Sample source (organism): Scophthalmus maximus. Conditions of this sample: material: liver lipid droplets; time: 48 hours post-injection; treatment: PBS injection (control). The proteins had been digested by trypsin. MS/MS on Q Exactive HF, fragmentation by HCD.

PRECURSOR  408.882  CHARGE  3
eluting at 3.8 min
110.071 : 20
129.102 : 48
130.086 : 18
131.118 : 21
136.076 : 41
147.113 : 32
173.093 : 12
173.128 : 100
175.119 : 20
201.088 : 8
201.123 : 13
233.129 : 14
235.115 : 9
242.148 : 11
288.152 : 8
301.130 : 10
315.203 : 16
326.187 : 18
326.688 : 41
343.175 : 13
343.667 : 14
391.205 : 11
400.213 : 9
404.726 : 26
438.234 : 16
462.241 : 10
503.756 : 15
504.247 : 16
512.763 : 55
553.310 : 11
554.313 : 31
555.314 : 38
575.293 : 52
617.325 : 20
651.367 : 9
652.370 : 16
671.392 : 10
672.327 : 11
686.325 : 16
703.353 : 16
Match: SLTDHNNKPAK, very strong, 99%
Modifications: none | Chemical formula: C51H85N17O18 | Calculated mass: 1223.6258 Da | Intensity explained: 43% | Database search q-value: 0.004
Identified fragments: y1+ 147.113, y3+ 315.203, y6+ 671.392, y7++ 404.726, y8++ 462.241, y9++ 512.763, b2+ 201.123, b9++ 504.247, y1-H2O+ 129.102, y1-NH3+ 130.086, y9-H2O++ 503.756, a2+ 173.128, imm. H 110.071